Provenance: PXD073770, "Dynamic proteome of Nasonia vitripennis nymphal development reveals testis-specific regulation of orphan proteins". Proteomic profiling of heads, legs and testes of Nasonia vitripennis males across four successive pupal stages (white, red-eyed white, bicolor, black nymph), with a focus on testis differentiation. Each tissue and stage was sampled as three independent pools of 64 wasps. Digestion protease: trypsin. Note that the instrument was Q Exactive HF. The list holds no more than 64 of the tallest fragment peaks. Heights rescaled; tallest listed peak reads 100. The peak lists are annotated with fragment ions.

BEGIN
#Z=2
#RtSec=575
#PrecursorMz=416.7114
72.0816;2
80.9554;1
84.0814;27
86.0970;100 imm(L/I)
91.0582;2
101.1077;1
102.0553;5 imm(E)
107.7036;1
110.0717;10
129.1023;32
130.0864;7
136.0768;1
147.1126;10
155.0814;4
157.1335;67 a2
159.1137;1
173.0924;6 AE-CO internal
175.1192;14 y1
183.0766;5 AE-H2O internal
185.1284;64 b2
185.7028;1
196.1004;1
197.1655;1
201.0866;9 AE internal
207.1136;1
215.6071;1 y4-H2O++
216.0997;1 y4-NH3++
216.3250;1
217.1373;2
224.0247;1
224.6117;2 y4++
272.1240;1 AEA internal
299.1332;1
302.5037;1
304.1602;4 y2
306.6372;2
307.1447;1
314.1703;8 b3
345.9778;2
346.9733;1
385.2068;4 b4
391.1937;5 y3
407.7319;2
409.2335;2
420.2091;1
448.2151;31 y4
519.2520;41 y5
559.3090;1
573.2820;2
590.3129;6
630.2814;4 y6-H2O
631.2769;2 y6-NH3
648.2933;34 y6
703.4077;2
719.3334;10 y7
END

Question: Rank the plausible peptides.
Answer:
* LAEAGSER (confidence 0.99)

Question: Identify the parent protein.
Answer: Serpin domain-containing protein (A0A7M7IUW1), residues 279 to 286 (not unique: other genes encoding it, 17).

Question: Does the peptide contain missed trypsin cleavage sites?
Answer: No, none.